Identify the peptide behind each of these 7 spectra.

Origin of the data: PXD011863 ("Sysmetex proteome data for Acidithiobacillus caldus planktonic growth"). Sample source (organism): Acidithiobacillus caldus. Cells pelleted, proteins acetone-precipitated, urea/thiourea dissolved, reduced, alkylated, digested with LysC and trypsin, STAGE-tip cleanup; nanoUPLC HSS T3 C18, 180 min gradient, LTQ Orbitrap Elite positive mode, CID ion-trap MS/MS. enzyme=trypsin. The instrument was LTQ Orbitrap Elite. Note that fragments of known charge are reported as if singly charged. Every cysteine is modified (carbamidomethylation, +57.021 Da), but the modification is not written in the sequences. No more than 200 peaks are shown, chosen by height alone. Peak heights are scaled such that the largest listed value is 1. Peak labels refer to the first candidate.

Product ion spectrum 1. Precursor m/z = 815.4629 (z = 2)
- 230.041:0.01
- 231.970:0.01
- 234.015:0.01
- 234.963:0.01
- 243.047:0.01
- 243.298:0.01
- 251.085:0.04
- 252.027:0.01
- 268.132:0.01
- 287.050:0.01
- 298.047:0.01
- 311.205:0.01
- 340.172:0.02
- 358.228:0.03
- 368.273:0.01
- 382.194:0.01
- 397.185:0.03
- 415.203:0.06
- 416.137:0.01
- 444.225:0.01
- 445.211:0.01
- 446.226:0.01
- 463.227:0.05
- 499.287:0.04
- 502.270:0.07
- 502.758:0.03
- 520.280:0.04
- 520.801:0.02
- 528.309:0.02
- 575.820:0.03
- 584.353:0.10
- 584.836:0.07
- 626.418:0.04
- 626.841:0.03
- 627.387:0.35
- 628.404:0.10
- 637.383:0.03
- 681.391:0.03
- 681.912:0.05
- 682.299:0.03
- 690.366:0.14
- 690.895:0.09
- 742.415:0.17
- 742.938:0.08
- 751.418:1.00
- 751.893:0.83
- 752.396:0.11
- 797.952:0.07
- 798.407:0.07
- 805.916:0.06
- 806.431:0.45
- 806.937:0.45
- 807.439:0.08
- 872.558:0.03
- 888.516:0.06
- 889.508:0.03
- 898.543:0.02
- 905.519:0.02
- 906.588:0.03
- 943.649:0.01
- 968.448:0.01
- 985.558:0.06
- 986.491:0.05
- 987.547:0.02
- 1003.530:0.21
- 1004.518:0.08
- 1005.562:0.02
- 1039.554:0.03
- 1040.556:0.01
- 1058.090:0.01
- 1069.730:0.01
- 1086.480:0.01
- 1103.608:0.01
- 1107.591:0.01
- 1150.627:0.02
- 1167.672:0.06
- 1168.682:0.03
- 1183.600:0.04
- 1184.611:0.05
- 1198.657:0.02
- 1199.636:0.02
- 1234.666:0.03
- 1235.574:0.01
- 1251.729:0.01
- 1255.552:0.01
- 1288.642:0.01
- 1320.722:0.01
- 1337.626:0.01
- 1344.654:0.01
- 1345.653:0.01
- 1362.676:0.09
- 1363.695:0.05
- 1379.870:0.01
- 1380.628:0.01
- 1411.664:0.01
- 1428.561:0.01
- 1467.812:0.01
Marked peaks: 528.309 (y6), 627.387 (y7 +V), 742.415 (y8 +D), 898.543 (y9 +R), 1167.672 (y11 +RI), 584.353 (y11 2+), 690.366 (y13 2+ +PD), 463.227 (b4), 888.516 (b7 +RIR), 1003.530 (b8 +D), 502.270 (b8 2+), 1150.627 (y11-NH3), 575.820 (y11-NH3 2+), 681.391 (y13-H2O 2+), 445.211 (b4-H2O), 985.558 (b8-H2O), 986.491 (b8-NH3), 1198.657 (b10-NH3), 806.431 (prec-H2O 2+), 806.937 (prec-H2O 2+ iso1), 807.439 (prec-H2O 2+ iso2), 889.508 (b7 iso1), 1004.518 (b8 iso1), 1168.682 (y11 iso1)
Top hit: IHPDRIRDVIGPGGK (prob. 90%)
Theoretical neutral mass: 1628.9111 Da
Precursor mass error: +0.1 ppm
Backbone bonds with an ion: 6 of 14
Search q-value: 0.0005

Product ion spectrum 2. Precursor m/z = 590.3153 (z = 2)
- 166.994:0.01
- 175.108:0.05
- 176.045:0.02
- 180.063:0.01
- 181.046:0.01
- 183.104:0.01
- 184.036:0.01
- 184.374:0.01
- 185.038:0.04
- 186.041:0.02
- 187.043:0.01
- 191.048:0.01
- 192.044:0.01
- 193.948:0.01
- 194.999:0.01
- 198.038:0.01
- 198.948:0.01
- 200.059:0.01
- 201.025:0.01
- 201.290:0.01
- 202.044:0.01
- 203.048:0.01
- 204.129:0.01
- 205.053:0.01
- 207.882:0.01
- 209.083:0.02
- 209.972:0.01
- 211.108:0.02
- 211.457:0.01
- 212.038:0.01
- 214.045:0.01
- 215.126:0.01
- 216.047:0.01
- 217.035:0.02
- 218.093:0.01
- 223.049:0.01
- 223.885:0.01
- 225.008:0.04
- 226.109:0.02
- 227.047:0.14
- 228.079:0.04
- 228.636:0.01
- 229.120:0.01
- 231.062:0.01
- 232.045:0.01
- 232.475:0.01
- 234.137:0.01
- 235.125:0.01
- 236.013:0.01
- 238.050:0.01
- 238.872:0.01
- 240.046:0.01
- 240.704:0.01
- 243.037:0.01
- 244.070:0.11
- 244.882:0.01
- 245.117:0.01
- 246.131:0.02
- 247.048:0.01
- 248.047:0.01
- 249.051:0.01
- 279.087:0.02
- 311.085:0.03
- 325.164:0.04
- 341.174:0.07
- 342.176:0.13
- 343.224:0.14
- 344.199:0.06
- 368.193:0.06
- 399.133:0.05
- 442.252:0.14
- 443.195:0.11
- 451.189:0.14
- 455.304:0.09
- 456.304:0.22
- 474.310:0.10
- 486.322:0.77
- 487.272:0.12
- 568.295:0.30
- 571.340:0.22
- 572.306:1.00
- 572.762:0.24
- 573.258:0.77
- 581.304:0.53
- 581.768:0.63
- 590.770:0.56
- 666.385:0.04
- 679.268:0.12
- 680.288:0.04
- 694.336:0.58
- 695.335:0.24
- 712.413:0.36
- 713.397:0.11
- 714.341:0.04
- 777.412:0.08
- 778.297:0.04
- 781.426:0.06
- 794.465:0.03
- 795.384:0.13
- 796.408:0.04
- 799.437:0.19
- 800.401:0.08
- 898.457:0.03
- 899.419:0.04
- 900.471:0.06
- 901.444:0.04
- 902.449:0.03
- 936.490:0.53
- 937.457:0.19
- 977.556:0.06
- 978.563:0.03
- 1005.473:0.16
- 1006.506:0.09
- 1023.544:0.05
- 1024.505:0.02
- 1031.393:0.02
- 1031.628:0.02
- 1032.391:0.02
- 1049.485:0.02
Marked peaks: 486.322 (y4), 712.413 (y6 +PE), 799.437 (y7 +S), 936.490 (y8 +H), 694.336 (b6), 795.384 (b7 +T), 781.426 (y7-H2O), 451.189 (b4-NH3), 581.304 (prec-H2O 2+), 695.335 (b6 iso1)
Top hit: SRHSPETPLR (prob. 99%)
Theoretical neutral mass: 1178.6156 Da
Precursor mass error: +0.4 ppm
Backbone bonds with an ion: 5 of 9
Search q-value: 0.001

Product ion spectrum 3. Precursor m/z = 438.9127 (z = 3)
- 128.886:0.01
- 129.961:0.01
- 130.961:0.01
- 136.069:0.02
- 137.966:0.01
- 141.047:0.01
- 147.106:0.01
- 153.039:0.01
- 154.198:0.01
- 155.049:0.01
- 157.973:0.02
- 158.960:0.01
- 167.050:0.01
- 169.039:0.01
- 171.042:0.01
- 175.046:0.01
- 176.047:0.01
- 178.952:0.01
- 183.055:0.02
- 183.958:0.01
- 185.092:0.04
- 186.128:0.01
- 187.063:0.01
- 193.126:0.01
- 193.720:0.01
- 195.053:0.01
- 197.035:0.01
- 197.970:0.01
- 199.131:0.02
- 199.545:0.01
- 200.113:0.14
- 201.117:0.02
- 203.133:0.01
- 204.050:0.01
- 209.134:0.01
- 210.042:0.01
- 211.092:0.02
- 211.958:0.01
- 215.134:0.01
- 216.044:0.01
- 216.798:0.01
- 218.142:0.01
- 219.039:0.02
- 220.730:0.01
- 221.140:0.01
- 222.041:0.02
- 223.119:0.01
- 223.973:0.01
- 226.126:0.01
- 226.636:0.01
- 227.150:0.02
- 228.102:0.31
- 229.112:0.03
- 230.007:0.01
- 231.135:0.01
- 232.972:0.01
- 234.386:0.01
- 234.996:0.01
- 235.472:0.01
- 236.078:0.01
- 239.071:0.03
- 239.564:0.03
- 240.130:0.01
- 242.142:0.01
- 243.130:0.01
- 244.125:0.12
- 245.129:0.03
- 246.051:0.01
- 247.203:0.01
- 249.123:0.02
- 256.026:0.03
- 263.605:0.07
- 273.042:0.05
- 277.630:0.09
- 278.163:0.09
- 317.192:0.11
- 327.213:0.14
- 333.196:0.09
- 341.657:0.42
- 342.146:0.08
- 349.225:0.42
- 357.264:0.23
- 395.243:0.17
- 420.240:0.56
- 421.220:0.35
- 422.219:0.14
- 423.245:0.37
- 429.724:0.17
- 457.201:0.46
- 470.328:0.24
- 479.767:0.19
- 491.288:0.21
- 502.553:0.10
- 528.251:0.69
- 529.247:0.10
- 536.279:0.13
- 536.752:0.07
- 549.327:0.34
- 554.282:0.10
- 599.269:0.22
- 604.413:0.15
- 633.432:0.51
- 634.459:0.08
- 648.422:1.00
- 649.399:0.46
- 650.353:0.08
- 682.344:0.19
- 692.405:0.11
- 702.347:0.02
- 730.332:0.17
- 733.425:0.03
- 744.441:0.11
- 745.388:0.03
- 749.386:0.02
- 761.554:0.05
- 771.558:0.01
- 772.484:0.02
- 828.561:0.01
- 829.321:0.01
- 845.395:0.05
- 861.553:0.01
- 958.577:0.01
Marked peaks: 357.264 (y3 +LPK), 470.328 (y4 +L), 317.192 (y5 2+ +Y), 423.245 (b4), 554.282 (b5 +M), 682.344 (b6 +Q), 845.395 (b7 +Y), 536.279 (b9 2+ +LL), 227.150 (y4-NH3 2+), 744.441 (y6-NH3), 395.243 (a4)
Top hit: THIAMQYLLPK (prob. 90%)
Theoretical neutral mass: 1313.7166 Da
Precursor mass error: -0.2 ppm
Backbone bonds with an ion: 6 of 10
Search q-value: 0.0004

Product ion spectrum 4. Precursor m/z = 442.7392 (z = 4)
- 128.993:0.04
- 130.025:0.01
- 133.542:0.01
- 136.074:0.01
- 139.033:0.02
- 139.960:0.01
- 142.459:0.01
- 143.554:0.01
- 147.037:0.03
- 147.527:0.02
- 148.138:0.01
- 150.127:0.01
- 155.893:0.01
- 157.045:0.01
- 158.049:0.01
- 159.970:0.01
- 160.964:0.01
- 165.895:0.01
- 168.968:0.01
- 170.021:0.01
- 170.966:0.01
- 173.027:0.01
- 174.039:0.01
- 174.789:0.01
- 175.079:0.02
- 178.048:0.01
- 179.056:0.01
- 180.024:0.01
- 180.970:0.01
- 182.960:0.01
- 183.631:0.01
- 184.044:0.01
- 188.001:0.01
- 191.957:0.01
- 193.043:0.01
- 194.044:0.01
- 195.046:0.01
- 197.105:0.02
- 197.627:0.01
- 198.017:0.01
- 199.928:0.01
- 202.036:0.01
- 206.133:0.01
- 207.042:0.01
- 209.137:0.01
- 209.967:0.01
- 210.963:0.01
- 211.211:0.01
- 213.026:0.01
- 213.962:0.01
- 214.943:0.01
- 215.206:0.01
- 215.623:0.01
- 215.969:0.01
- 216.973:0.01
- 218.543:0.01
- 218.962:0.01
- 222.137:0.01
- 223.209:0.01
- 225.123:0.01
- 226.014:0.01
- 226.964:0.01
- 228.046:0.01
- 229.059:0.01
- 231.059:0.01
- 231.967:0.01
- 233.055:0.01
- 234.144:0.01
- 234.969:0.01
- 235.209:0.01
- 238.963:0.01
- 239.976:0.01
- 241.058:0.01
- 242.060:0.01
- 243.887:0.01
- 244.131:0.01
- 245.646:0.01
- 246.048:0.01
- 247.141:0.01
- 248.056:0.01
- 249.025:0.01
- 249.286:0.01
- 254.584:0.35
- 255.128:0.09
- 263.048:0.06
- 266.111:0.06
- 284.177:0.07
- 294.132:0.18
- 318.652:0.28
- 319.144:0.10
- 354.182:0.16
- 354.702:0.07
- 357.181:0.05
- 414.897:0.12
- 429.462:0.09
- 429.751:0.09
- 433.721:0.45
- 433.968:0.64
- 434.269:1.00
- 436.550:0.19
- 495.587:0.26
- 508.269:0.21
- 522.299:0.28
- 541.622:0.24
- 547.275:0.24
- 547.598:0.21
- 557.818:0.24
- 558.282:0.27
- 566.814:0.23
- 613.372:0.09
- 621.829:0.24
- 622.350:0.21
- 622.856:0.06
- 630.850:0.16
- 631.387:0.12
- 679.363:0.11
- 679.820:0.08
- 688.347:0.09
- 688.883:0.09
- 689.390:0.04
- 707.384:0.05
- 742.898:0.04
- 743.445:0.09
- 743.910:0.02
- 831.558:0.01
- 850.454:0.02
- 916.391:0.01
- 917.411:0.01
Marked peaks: 284.177 (y2 +HK), 566.814 (y9 2+), 630.850 (y10 2+ +Q), 688.347 (y11 2+ +D), 508.269 (b4), 318.652 (b5 2+ +Q), 707.384 (b6 +A), 354.182 (b6 2+), 742.898 (b12 2+), 495.587 (b12 3+), 522.299 (y8-H2O 2+), 557.818 (y9-H2O 2+), 558.282 (y9-NH3 2+), 621.829 (y10-H2O 2+), 622.350 (y10-NH3 2+), 679.363 (y11-H2O 2+), 679.820 (y11-NH3 2+), 622.856 (y10-NH3 2+ iso1)
Top hit: RHVDQALLREHEHK (prob. 90%)
Theoretical neutral mass: 1766.9288 Da
Precursor mass error: -0.7 ppm
Backbone bonds with an ion: 5 of 13
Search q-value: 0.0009

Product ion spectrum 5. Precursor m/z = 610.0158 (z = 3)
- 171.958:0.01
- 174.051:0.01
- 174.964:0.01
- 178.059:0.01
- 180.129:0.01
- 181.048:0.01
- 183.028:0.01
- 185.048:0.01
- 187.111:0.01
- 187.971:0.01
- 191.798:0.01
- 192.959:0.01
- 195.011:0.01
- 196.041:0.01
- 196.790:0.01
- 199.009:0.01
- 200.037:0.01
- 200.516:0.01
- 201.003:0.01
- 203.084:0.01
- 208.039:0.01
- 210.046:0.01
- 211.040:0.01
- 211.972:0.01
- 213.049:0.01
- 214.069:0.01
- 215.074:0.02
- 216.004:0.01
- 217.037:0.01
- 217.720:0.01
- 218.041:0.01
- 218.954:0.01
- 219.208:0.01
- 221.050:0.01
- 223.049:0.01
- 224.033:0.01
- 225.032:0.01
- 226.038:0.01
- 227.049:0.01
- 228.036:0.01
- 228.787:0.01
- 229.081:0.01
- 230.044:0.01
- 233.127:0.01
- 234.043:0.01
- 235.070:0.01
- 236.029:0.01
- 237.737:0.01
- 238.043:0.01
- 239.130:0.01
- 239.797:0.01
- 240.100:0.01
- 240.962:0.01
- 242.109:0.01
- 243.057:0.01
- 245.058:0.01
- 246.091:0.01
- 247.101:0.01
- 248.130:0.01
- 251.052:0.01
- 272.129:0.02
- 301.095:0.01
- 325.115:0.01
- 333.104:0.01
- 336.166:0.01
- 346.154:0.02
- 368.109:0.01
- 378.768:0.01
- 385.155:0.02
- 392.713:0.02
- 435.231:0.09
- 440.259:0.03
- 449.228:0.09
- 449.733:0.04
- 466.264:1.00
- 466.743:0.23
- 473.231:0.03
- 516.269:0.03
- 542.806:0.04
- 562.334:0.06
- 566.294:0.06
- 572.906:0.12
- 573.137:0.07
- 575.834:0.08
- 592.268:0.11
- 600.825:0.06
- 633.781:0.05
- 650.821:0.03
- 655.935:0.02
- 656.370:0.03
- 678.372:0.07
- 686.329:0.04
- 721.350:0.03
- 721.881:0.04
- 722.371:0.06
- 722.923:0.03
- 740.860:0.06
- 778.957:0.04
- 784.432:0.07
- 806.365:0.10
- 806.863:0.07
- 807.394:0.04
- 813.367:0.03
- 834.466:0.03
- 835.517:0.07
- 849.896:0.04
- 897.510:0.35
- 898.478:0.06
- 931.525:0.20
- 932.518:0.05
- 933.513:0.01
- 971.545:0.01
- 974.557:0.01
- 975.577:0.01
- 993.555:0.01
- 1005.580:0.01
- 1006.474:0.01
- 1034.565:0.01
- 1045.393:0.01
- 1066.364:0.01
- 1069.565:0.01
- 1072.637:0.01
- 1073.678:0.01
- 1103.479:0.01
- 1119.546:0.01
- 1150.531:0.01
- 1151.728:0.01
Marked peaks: 678.372 (y6), 834.466 (y8 +GV), 931.525 (y9 +P), 466.264 (y9 2+), 778.957 (y15 2+), 656.370 (b6), 784.432 (b8 +AG), 392.713 (b8 2+), 897.510 (b9 +I), 575.834 (b12 2+ +PGV), 542.806 (y11-NH3 2+), 440.259 (b9-H2O 2+), 1034.565 (b11-NH3), 932.518 (y9 iso1), 933.513 (y9 iso2)
Top hit: SALLDRAGIPGVFVVDAK (prob. 90%)
Theoretical neutral mass: 1827.0254 Da
Precursor mass error: +0.1 ppm
Backbone bonds with an ion: 6 of 17
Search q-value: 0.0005

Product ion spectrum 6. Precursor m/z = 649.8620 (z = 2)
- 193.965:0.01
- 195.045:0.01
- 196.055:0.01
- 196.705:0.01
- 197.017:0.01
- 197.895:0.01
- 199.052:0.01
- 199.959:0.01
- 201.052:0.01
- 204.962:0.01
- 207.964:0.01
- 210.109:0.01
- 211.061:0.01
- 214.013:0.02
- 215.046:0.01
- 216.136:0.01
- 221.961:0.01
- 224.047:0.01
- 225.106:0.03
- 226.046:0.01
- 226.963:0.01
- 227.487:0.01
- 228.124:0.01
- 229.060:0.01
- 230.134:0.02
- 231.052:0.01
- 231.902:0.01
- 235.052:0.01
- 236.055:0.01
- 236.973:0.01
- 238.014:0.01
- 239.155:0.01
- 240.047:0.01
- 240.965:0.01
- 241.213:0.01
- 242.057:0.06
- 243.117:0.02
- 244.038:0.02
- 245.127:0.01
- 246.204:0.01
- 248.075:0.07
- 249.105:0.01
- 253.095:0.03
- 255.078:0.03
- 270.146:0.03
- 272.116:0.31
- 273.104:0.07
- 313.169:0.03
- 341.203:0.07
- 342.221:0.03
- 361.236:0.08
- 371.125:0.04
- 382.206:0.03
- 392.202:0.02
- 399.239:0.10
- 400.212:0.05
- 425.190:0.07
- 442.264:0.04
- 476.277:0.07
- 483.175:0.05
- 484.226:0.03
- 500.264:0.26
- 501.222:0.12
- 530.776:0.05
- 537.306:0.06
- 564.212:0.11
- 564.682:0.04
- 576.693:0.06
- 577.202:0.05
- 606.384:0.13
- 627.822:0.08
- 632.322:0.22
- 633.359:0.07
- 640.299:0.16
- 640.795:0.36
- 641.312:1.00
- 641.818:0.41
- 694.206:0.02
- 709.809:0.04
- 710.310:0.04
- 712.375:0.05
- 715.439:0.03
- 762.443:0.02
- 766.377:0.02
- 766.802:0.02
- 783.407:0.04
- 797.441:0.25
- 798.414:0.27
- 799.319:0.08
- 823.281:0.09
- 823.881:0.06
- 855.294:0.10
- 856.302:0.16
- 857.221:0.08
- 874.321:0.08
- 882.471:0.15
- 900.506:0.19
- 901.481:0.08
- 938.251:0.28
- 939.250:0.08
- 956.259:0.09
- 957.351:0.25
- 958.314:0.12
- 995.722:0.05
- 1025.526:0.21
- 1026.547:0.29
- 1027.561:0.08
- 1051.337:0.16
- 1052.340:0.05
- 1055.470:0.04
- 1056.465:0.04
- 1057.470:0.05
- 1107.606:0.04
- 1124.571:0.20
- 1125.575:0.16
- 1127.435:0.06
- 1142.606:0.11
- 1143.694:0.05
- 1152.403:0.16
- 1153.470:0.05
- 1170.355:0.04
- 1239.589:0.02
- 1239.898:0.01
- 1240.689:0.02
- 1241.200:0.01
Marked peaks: 900.506 (y8), 1142.606 (y10 +IE), 399.239 (b3 +RIE), 712.375 (b6 +GQQ), 783.407 (b7 +A), 392.202 (b7 2+), 882.471 (b8 +V), 1124.571 (b10 +IE), 400.212 (y3-NH3), 382.206 (b3-NH3), 766.377 (b7-NH3), 1107.606 (b10-NH3), 1125.575 (b10 iso1)
Top hit: RIEGQQAVIER (prob. 90%)
Theoretical neutral mass: 1297.7102 Da
Precursor mass error: -0.6 ppm
Backbone bonds with an ion: 6 of 10
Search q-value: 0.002

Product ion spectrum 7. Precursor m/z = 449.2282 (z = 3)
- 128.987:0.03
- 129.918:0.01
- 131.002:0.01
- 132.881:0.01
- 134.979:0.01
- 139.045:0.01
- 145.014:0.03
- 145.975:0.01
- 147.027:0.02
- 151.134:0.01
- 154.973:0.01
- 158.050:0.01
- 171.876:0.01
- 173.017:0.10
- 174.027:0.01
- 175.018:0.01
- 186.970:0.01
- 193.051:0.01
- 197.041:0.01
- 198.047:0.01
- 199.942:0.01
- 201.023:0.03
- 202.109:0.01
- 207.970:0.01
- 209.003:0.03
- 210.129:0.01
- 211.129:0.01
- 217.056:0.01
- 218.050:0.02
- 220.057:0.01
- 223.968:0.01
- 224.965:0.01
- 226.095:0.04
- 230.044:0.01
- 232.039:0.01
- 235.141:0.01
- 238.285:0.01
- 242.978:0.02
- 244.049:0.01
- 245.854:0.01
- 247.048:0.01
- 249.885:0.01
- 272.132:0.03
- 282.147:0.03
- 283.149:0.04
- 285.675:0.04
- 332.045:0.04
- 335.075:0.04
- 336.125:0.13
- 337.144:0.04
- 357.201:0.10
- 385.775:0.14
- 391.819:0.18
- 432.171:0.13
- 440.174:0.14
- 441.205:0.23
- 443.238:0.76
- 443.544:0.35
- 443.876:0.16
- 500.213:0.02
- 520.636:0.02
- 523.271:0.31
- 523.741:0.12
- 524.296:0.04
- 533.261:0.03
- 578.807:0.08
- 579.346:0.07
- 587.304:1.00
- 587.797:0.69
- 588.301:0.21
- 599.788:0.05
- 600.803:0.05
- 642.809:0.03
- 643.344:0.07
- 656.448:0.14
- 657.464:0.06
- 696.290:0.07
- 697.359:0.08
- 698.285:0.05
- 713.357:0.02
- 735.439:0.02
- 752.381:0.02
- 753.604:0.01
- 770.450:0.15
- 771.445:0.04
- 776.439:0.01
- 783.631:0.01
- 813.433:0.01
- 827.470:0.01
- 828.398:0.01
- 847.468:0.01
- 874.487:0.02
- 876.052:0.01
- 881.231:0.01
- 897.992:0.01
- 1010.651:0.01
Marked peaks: 533.261 (y5), 523.271 (y9 2+), 587.304 (y10 2+ +Q), 285.675 (b5 2+), 813.433 (b7 +DQ), 283.149 (b3-H2O), 443.238 (prec-H2O 3+), 443.544 (prec-NH3 3+), 272.132 (int RD), 443.876 (prec-NH3 3+ iso1), 587.797 (y10 2+ iso1), 588.301 (y10 2+ iso2)
Top hit: ATQIRDQADAEK (prob. 90%)
Theoretical neutral mass: 1344.6634 Da
Precursor mass error: -0.4 ppm
Backbone bonds with an ion: 4 of 11
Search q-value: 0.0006